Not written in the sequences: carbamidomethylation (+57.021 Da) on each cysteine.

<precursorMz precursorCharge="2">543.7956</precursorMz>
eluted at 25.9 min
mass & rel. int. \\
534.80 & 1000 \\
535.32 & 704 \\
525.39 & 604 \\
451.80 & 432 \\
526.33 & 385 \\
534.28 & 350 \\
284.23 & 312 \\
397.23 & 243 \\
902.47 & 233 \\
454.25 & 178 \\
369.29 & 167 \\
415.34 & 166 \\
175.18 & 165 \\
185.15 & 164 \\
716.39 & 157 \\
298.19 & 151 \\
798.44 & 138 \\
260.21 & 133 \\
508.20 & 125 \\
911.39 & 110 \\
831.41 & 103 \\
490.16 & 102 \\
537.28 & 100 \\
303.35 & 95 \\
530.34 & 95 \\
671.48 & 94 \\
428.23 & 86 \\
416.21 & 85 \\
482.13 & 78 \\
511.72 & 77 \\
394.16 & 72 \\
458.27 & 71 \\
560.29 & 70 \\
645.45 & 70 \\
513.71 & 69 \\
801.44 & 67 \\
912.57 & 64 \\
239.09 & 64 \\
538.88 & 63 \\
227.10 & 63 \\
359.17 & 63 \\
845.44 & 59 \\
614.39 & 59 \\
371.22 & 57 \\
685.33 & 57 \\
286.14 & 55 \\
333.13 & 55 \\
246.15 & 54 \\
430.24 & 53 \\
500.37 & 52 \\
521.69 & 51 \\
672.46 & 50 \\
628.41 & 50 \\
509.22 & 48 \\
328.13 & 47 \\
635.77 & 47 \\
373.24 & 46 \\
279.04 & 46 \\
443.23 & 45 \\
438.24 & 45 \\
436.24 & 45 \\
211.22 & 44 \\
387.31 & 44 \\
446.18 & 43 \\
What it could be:
#1 ALADADNIKR [99%]
Formula: C45H79N15O16
Mass error: -5.8 ppm
Share of listed intensity explained: 32%
Species: Prymnesium parvum
Annotated peaks: precursor-H2O++ at 534.80, y8++ at 451.80, y8 at 902.47, y1 at 175.18, b2 at 185.15, y6 at 716.39, y9++ at 508.20, y7 at 831.41, y2 at 303.35, y4 at 530.34, y5 at 645.45, b4 at 371.22, y2-NH3 at 286.14, y5-NH3 at 628.41

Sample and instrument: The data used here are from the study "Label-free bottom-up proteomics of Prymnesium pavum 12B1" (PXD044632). Sample from Prymnesium parvum. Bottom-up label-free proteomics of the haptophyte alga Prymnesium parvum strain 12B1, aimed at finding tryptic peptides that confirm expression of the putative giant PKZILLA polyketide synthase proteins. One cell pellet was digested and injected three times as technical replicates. Recorded for this sample: strain: 12B1; material: lyophilized cell pellet; extract: tryptic peptides (urea/SDS lysate). Proteolytic enzyme: trypsin. Measured on Orbitrap Fusion (CID). Fragments were measured at unit resolution, so match them within 0.5 m/z.